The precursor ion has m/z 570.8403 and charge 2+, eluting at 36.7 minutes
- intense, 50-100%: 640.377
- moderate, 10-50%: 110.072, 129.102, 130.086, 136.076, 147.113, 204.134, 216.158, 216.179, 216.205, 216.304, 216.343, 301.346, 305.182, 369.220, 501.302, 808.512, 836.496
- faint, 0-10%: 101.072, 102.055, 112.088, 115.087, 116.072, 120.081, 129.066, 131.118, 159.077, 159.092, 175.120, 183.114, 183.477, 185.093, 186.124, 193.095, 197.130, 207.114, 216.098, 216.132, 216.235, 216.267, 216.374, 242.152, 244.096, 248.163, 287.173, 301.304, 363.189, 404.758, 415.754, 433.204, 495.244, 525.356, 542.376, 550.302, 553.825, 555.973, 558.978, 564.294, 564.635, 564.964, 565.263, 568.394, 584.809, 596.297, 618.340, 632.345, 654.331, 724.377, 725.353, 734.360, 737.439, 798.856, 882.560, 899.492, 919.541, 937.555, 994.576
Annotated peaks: 147.113 is y(1) +K; 204.134 is y(2) +G; 305.182 is y(3) +T; 501.302 is y(5) +PV; 525.356 is b(5); 640.377 is b(6) +D; 737.439 is b(7) +P; 369.220 is b(7)++; 836.496 is b(8) +V; 937.555 is b(9) +T; 994.576 is b(10) +G; 130.086 is y(1)-NH3; 186.124 is y(2)-H2O; 287.173 is y(3)-H2O; 242.152 is y(5)-H2O++; 919.541 is b(9)-H2O; 129.102 is a(2); 159.077 is int. TG; 197.130 is int. PV; 112.088 is immonium R-NH3
Interpretation: VGRVIDPVTGK
Certainty: very high
Mods: none; Error: -0.2 ppm; Share of listed intensity explained: 48%; Bond coverage: 6 of 10; Source protein: Small ribosomal subunit protein uS17m (Mrps17, Q9CQE3); Protein positions: 88-98; Species: Mus musculus

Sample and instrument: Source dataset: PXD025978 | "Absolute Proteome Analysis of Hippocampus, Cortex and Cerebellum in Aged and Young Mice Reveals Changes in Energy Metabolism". In terms of species, the sample is from Mus musculus. Conditions of this sample: strain: C57BL/10J; extract: SDS lysate, MED FASP LysC and trypsin digest. Enzyme: trypsin. Precursors were fragmented using HCD; instrument: Q Exactive HF.